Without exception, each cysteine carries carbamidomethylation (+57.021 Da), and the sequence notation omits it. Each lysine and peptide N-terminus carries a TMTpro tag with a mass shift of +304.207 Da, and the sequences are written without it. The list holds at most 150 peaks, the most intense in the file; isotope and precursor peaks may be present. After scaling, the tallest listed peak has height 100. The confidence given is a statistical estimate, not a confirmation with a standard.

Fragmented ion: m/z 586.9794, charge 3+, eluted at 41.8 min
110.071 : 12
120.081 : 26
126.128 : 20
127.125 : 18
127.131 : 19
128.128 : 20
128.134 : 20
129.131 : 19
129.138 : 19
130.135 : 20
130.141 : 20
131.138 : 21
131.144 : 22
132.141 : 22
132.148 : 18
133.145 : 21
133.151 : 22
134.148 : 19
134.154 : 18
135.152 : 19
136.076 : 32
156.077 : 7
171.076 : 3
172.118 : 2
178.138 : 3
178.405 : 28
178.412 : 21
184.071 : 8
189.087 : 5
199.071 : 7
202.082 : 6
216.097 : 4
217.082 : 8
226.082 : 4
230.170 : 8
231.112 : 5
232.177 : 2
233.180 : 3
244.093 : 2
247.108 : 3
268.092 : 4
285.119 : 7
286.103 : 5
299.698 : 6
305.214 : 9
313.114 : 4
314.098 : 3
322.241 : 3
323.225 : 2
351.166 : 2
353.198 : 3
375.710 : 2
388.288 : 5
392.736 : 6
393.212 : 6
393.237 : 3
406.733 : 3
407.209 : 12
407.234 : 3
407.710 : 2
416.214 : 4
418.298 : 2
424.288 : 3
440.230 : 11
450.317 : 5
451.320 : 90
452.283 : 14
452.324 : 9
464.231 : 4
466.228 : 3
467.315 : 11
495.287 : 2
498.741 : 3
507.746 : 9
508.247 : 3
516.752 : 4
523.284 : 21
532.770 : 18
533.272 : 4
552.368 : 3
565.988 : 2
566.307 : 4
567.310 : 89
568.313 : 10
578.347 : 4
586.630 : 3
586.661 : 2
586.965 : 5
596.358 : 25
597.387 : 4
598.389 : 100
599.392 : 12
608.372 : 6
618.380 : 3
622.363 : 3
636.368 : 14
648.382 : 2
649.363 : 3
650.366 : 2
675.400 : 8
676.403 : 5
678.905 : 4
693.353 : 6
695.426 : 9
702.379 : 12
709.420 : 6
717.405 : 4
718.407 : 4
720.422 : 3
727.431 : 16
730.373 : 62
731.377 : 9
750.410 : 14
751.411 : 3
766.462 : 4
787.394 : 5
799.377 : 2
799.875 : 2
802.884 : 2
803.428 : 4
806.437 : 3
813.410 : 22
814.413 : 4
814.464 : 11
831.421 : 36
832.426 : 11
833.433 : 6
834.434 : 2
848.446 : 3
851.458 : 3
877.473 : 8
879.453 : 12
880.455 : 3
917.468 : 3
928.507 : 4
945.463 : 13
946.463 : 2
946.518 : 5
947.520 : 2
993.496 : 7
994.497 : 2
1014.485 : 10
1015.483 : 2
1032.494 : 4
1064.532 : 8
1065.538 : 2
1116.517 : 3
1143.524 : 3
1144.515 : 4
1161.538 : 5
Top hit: FDYTNSEFK
Match probability: 99%
Modified residues: only the fixed ones
Matched intensity: 67%
Bonds covered: 8 of 8
Protein match: Cytochrome P450 2U1 (CYP2U1, Q7Z449)
Ion assignments: 451.32 is y1; 598.39 is y2; 299.70 is y2++; 727.43 is y3; 814.46 is y4; 928.51 is y5; 452.28 is b1; 567.31 is b2; 730.37 is b3; 831.42 is b4; 945.46 is b5; 1032.49 is b6; 1161.54 is b7; 709.42 is y3-H2O; 813.41 is b4-H2O; 1014.49 is b6-H2O; 1143.52 is b7-H2O; 1144.52 is b7-NH3; 424.29 is a1; 702.38 is a3; 803.43 is a4; 917.47 is a5; 184.07 is internal NS-H2O; 189.09 is internal SE-CO; 199.07 is internal SE-H2O; 202.08 is internal NS; 216.10 is internal TN; 217.08 is internal SE; 120.08 is immonium F; 136.08 is immonium Y; 305.21 is intact tag; 126.13 is reporter; 127.13 is reporter; 127.13 is reporter; 128.13 is reporter; 128.13 is reporter; 129.13 is reporter; 129.14 is reporter; 130.14 is reporter; 130.14 is reporter; 131.14 is reporter; 131.14 is reporter; 132.14 is reporter; 132.15 is reporter; 133.15 is reporter; 133.15 is reporter; 134.15 is reporter; 134.15 is reporter; 135.15 is reporter; 452.32 is y1 iso1; 568.31 is b2 iso1; 599.39 is y2 iso1; 731.38 is b3 iso1; 814.41 is b4-H2O iso1; 832.43 is b4 iso1; 833.43 is b4 iso2; 834.43 is b4 iso3; 946.46 is b5 iso1; 1015.48 is b6-H2O iso1

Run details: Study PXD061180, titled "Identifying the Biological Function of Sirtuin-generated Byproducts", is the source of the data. Sample source (organism): Homo sapiens. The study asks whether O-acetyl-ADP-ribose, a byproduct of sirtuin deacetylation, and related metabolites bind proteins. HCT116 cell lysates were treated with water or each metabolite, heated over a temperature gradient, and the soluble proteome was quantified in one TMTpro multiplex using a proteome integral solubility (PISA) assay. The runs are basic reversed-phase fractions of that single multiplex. The sample: strain: HCT116; material: cell lysate; extract: soluble fraction after 48-58 °C heat gradient; multiplexed treatments: water control, O-acetyl-ADP-ribose, ADP-ribose, nicotinamide, NAD, AMP (1 mM each). The proteins underwent trypsin digestion. Instrument: Orbitrap Fusion Lumos (fragmentation by HCD).